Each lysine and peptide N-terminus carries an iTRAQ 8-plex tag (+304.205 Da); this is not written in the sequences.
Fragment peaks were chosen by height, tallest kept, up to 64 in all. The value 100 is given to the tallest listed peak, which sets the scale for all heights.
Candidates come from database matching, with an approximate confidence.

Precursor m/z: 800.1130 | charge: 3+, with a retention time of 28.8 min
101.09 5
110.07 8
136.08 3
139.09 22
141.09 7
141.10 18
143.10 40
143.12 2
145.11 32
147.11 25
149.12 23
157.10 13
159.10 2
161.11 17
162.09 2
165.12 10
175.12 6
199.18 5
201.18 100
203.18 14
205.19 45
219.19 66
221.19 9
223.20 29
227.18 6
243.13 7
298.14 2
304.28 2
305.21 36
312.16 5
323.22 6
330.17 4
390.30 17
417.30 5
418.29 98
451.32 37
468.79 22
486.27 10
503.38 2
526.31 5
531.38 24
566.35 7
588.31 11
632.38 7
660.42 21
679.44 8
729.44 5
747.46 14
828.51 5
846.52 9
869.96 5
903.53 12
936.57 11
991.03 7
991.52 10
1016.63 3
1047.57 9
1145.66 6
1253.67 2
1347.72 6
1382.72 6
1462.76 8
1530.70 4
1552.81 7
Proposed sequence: ILESVGIESDDTRLDK (high, 99%)
Elemental formula: C89[13C]14H176N26[15N]2O36
Calculated monoisotopic mass: 2397.3212 Da
Mass error: -1.7 ppm
Bonds covered: 13 of 15
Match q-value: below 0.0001
Organism: Acanthochromis polyacanthus
Observed mass: 2397.317 Da
Residues the ladder does not order: S9-D10, T12-R13
Ions assigned:
101.09 5 n/a
110.07 8 n/a
136.08 3 n/a
139.09 22 n/a
141.09 7 n/a
141.10 18 n/a
143.10 40 n/a
143.12 2 n/a
145.11 32 n/a
147.11 25 n/a
149.12 23 n/a
157.10 13 n/a
159.10 2 n/a
161.11 17 n/a
162.09 2 n/a
165.12 10 n/a
175.12 6 n/a
199.18 5 n/a
201.18 100 n/a
203.18 14 n/a
205.19 45 n/a
219.19 66 n/a
221.19 9 n/a
223.20 29 n/a
227.18 6 n/a
243.13 7 n/a
298.14 2 n/a
304.28 2 n/a
305.21 36 intact tag
312.16 5 int. LES-18
323.22 6 n/a
330.17 4 int. LES
390.30 17 a1
417.30 5 n/a
418.29 98 b1
451.32 37 y1
468.79 22 y5^2+
486.27 10 int. DTRL
503.38 2 a2
526.31 5 y6^2+
531.38 24 b2
566.35 7 y2
588.31 11 n/a
632.38 7 n/a
660.42 21 b3
679.44 8 y3
729.44 5 b4-18
747.46 14 b4
828.51 5 b5-18
846.52 9 b5
869.96 5 y13^2+
903.53 12 b6
936.57 11 y5
991.03 7 y15^2+
991.52 10 y15^2+ M+1
1016.63 3 b7
1047.57 9 n/a
1145.66 6 b8
1253.67 2 y8
1347.72 6 b10
1382.72 6 y9
1462.76 8 b11
1530.70 4 n/a
1552.81 7 y11

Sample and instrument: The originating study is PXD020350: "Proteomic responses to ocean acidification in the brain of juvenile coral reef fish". Species sampled: Acanthochromis polyacanthus. Experimental condition: material: whole brain; time: juvenile, 5 weeks old; extract: protein, tryptic peptides, SCX fractionated; mixed channels: control and elevated CO2 (short-term, long-term, inter-generational) for sensitive and tolerant parental phenotypes. Proteins were subjected to digestion with trypsin. The data come from Q Exactive HF.